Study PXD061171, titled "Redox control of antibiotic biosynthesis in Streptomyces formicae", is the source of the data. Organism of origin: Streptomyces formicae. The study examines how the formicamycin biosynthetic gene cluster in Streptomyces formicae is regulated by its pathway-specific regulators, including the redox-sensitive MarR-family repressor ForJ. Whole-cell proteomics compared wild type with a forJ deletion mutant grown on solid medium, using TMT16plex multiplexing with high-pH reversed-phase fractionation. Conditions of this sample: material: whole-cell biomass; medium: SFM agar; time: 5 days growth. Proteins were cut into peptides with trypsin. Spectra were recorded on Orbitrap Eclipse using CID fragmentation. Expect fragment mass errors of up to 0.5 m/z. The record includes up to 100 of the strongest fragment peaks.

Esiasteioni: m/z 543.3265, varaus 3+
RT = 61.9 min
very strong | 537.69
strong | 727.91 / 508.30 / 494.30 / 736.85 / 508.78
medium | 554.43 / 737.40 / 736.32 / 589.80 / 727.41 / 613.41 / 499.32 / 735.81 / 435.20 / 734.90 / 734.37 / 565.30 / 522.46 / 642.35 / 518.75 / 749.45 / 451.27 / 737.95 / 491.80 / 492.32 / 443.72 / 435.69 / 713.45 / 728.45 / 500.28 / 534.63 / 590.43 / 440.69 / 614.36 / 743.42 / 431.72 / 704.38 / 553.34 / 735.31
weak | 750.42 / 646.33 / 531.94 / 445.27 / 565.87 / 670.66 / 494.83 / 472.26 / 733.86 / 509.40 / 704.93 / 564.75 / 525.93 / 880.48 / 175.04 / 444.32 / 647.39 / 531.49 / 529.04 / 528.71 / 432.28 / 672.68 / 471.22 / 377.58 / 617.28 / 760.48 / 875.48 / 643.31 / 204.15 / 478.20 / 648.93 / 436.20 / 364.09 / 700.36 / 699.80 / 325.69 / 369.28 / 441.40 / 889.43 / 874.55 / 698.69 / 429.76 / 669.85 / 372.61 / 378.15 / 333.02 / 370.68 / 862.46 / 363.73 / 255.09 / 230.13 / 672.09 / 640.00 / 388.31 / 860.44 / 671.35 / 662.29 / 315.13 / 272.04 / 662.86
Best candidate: [+304.2071]-K[+304.2071]YDIPLDR, strong
Monoisotopic mass: 1626.9590 Da; Error: -0.8 ppm; Matched intensity: 22%; Cleavages seen: 4 of 7; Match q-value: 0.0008; Taxon: Streptomyces formicae; Observed mass: 1626.958 Da
Fragment annotation: y1 = 175.04, b3(2+) = 508.30, prec-H2O(3+) = 537.69, b4(2+) = 565.30, y5 or b5(2+) = 613.41, b7(2+) = 727.91, b1 = 737.40